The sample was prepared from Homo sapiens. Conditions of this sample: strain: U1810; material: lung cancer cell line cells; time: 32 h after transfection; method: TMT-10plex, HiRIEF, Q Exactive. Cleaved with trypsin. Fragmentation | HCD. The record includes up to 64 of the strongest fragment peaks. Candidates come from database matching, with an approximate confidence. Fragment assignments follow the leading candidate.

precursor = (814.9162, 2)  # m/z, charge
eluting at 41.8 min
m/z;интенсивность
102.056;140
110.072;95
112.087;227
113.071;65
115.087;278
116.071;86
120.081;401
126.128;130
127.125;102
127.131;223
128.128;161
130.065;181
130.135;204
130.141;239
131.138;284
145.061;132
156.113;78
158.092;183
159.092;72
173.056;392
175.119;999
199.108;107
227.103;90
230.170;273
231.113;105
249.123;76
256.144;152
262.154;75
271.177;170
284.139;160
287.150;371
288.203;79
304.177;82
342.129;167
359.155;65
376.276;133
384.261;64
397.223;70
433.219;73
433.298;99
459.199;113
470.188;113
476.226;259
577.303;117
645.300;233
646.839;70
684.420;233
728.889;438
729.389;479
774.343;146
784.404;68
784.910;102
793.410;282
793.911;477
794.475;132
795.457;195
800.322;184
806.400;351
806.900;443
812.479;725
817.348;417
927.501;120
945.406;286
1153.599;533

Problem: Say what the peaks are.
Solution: y1 +R 175.119, y2 +L 288.203, y5 +PWL 684.420, y6 +Q 812.479, y7 +D 927.501, y9 +PE 1153.599, y9^2+ 577.303, y11^2+ +FR 728.889, b1 +[+43.0058]-E 173.056, b3 +FR 476.226, b6 +PED 817.348, b7 +Q 945.406, y1-17 158.092, y2-17 271.177, y3-17 384.261, y6-17 795.457, y10-17^2+ 646.839, b3-17 459.199, b6-17 800.322, a1 145.061, parent-17^2+ 806.400, int. PE-28 199.108, int. PE 227.103, int. PW-28 256.144, int. PW 284.139, int. FR 304.177, int. PED 342.129, int. PWL 397.223, int. PEDQ 470.188, immonium E 102.056, immonium R-17 112.087, immonium F 120.081, immonium W 159.092, y11^2+ iso1 729.389, parent-17^2+ iso1 806.900

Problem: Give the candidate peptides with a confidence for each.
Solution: [+43.0058]-EFRPEDQPWLLR (confidence 99%)

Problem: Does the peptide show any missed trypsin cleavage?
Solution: Count: 0.

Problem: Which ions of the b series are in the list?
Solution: b1, b3, b6 and b7.

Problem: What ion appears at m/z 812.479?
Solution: Peak at m/z 812.479, assigned y6: the last 6 residues (QPWLLR), charge 1+.

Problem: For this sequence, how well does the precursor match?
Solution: The m/z should be 814.9126 in theory, so the error is +4.4 ppm.